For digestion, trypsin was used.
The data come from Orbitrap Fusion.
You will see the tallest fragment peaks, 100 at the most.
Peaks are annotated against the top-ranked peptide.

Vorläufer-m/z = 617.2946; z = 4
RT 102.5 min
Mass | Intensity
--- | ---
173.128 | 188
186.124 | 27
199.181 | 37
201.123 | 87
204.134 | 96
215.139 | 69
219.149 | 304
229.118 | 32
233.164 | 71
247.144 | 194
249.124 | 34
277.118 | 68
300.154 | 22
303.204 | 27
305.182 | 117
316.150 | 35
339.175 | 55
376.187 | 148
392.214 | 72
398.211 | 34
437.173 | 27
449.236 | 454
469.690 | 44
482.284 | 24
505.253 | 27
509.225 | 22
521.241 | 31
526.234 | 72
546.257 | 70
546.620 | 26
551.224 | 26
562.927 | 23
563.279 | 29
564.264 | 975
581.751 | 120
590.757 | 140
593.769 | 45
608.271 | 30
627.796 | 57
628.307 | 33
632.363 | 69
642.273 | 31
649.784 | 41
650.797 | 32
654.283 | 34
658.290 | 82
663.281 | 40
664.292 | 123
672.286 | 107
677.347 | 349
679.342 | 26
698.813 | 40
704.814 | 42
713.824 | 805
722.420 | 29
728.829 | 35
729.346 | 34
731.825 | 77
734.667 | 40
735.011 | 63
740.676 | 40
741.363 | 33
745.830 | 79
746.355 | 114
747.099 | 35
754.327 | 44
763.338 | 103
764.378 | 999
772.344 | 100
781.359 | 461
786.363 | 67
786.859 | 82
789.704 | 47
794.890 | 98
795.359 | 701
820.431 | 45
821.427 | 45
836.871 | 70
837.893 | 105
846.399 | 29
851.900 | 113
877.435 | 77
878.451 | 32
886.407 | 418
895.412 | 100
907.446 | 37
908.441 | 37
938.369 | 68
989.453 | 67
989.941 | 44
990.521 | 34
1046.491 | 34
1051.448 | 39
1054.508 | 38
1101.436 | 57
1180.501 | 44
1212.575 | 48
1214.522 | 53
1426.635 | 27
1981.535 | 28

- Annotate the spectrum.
  IS-CO internal = 173.128, y2-H2O = 186.124, IS internal = 201.123, y2 = 204.134, a2 = 219.149, LD internal = 229.118, b2 = 247.144, TF internal = 249.124, FE internal = 277.118, ELG internal = 300.154, y3 = 305.182, SLD internal = 316.150, y7++ = 339.175, b3 = 376.187, y4 = 392.214, y5 = 449.236, y6-H2O = 546.257, b10++ = 563.279, y6 = 564.264, b11++ = 627.796, y7 = 677.347, b13-H2O++ = 704.814, b13++ = 713.824, y21+++ = 740.676, y8 = 764.378, y22+++ = 789.704, b14++ = 795.359, b15++ = 851.900, b16-H2O++ = 886.407, b16++ = 895.412, y19++ = 989.453, y12 = 1212.575, b13 = 1426.635

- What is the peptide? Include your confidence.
  VFELGGHTFHEGDYISLDGSTGK
Estimated confidence: near certain

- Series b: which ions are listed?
  b2, b3, b10, b11, b13, b14, b15 and b16.

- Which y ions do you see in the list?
  y2, y3, y4, y5, y6, y7, y8, y12, y19, y21 and y22.